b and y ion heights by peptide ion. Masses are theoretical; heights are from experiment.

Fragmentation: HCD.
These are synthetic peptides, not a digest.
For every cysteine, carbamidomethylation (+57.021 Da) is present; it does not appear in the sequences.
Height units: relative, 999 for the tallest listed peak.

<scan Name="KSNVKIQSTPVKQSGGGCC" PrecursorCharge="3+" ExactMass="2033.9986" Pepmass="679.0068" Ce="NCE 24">
<moz>179.048 216.134 330.177 339.079 396.101 399.745 429.246 443.261 453.122 493.785 510.144 525.229 542.311 557.341 575.753 591.846 597.176 655.893 670.425 683.298 719.922 725.234 763.438 791.949 798.483 803.887 820.460 848.971 853.329 885.515 910.443 928.986 952.398 953.959 986.563 1049.450 1150.498 1182.684 1237.530</moz>
<h>999 31 21 289 107 42 198 41 57 517 88 590 52 57 62 200 93 171 44 45 134 79 133 114 45 30 155 353 145 22 93 946 40 452 226 707 38 25 65</h>
<annotation>"y1" "b2" "b3" "y2" "y3" "b7++" "b4" "b8++" "y4" "b9++" "y5" "y10++" "b10++" "b5" "y11++" "b11++" "y6" "b12++" "b6" "y13++" "b13++" "y7" "b14++" "b15++" "b7" "y15++" "b16++" "b17++" "y8" "b8" "y17++" "b18++" "y9" "y18++" "b9" "y10" "y11" "b11" "y12"</annotation>
</scan>

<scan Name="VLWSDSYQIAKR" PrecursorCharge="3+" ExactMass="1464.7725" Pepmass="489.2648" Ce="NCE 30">
<moz>175.119 213.160 303.214 374.251 389.732 433.248 487.335 490.762 534.278 615.394 627.317 683.859 778.457 865.489 980.516 1067.548</moz>
<h>85 209 55 159 16 138 162 192 541 194 999 152 92 156 218 291</h>
<annotation>"y1" "b2" "y2" "y3" "y6++" "y7++" "y4" "y8++" "y9++" "y5" "y10++" "y11++" "y6" "y7" "y8" "y9"</annotation>
</scan>

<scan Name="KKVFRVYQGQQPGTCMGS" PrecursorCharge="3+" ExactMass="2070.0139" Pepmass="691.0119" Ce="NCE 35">
<moz>106.050 129.102 163.071 257.197 294.112 454.142 525.316 553.827 617.856 681.886 709.264 730.412 758.923 809.447 889.462 921.567 1049.625 1234.705 1362.764</moz>
<h>166 868 190 56 85 55 138 64 377 999 193 29 80 91 99 76 72 106 82</h>
<annotation>"y1" "b2++" "y2" "b2" "y3" "y4" "b8++" "b9++" "b10++" "b11++" "y7" "b12++" "b13++" "b14++" "b15++" "b7" "b8" "b10" "b11"</annotation>
</scan>

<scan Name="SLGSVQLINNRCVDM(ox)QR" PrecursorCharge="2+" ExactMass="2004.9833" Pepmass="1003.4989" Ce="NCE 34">
<moz>175.119 201.123 258.145 345.177 444.245 450.213 572.304 824.339 1556.785</moz>
<h>708 181 153 171 161 771 124 156 999</h>
<annotation>"y1" "b2" "b3" "b4" "b5" "y3" "b6" "y6" "b14"</annotation>
</scan>

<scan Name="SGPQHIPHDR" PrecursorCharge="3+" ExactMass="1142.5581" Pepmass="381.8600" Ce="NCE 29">
<moz>145.061 175.119 214.106 262.632 290.146 387.704 427.205 500.260 507.231 524.258 528.770 637.342 774.401</moz>
<h>116 222 26 289 97 97 162 34 122 999 35 151 133</h>
<annotation>"b2" "y1" "y3++" "y4++" "y2" "y6++" "y3" "y8++" "b5" "y4" "y9++" "y5" "y6"</annotation>
</scan>

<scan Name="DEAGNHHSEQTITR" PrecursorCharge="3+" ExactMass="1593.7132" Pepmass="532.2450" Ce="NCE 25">
<moz>175.119 245.077 276.167 309.682 316.114 373.135 381.152 389.251 417.719 424.668 486.249 489.189 490.298 553.218 554.778 603.742 611.800 618.357 624.237 640.311 675.829 710.808 740.350 747.400 761.296 834.432 971.490</moz>
<h>16 389 24 10 63 10 22 28 24 28 35 71 74 67 66 22 49 80 11 409 999 5 12 28 21 40 23</h>
<annotation>"y1" "b2" "y2" "y5++" "b3" "b4" "b7++" "y3" "y7++" "b8++" "y8++" "b9++" "y4" "b10++" "y9++" "b11++" "y10++" "y5" "b6" "y11++" "y12++" "b13++" "y13++" "y6" "b7" "y7" "y8"</annotation>
</scan>

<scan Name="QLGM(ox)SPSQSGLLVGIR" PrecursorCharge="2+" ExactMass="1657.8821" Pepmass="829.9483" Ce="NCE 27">
<moz>175.119 242.150 288.203 299.171 345.224 444.293 446.207 533.239 557.377 563.833 607.349 709.377 727.482 765.919 814.515 942.573 1029.605 1126.658 1213.690 1314.672 1417.747</moz>
<h>277 209 75 91 635 252 110 108 156 286 75 360 218 104 283 123 159 999 334 82 185</h>
<annotation>"y1" "b2" "y2" "b3" "y3" "y4" "b4" "b5" "y5" "y11++" "y12++" "y14++" "y7" "y15++" "y8" "y9" "y10" "y11" "y12" "b13" "y14"</annotation>
</scan>

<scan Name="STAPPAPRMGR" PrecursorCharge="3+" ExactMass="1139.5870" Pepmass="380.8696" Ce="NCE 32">
<moz>175.119 189.087 232.140 308.671 344.190 363.181 392.716 441.242 476.761 519.282 527.285 616.335 687.372 778.421 784.425</moz>
<h>245 110 14 54 56 32 941 999 432 5 30 47 33 5 161</h>
<annotation>"y1" "b2" "y2" "y5++" "y6++" "y3" "y7++" "y8++" "y9++" "y4" "y10++" "y5" "y6" "b8" "y7"</annotation>
</scan>

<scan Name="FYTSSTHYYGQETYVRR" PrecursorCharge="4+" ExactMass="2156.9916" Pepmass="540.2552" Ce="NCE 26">
<moz>175.119 311.139 347.703 412.187 412.225 476.254 491.241 504.765 524.923 553.934 582.945 586.296 616.627 667.828 670.982 736.357 786.881 830.397 873.913 924.437</moz>
<h>14 75 20 16 4 5 36 16 25 65 179 58 999 98 250 46 19 44 51 7</h>
<annotation>"y1" "b2" "y5++" "b3" "y6++" "y7++" "y11+++" "y8++" "y12+++" "y13+++" "y14+++" "y9++" "y15+++" "y10++" "y16+++" "y11++" "y12++" "y13++" "y14++" "y15++"</annotation>
</scan>

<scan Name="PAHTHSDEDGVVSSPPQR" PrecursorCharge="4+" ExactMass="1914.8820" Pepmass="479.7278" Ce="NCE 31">
<moz>169.097 175.119 200.619 249.145 292.661 373.664 400.230 438.186 495.699 497.283 524.210 544.263 573.744 584.315 623.278 671.347 770.416 1047.413 1146.481</moz>
<h>59 63 20 366 27 64 284 37 97 540 999 25 353 201 33 432 42 237 79</h>
<annotation>"b2" "y1" "y3++" "y4++" "y5++" "b7++" "y3" "b8++" "b9++" "y4" "b10++" "b5" "b11++" "y5" "b12++" "y6" "y7" "b10" "b11"</annotation>
</scan>

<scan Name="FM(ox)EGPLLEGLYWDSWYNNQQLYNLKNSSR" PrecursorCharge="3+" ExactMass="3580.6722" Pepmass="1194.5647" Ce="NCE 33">
<moz>175.119 262.151 295.111 349.183 424.154 463.226 481.175 491.259 547.801 578.228 591.321 611.831 691.312 704.405 732.881 789.903 804.396 818.448 871.434 933.439 964.474 981.511 990.460 1007.990 1065.504 1094.595 1103.544 1158.543 1222.654 1240.075 1296.617 1325.128 1350.712 1389.649 1446.191 1464.755 1502.733 1551.259 1578.798 1741.862</moz>
<h>242 188 851 389 379 999 235 76 65 50 681 31 222 409 79 138 148 735 222 99 144 849 64 264 140 451 70 240 392 241 50 379 209 317 179 212 65 156 300 225</h>
<annotation>"y1" "y2" "b2" "y3" "b3" "y4" "b4" "y8++" "y9++" "b5" "y5" "y10++" "b6" "y6" "y12++" "y13++" "b7" "y7" "y14++" "b8" "y15++" "y8" "b9" "y16++" "y17++" "y9" "b10" "y18++" "y10" "y19++" "y20++" "y21++" "y11" "y22++" "y23++" "y12" "y24++" "y25++" "y13" "y14"</annotation>
</scan>

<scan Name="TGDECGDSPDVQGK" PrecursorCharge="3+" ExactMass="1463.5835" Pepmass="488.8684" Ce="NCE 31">
<moz>147.113 159.076 204.134 274.103 322.174 332.193 431.261 546.288 563.177 643.341 902.421</moz>
<h>416 833 999 328 345 728 431 644 218 513 204</h>
<annotation>"y1" "b2" "y2" "b3" "y6++" "y3" "y4" "y5" "b5" "y6" "y9"</annotation>
</scan>

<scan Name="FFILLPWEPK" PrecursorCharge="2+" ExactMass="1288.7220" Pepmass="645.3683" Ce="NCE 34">
<moz>147.113 244.166 295.144 408.228 521.312 656.340 769.424 882.508 995.592</moz>
<h>547 268 826 552 259 999 496 639 425</h>
<annotation>"y1" "y2" "b2" "b3" "b4" "y5" "y6" "y7" "y8"</annotation>
</scan>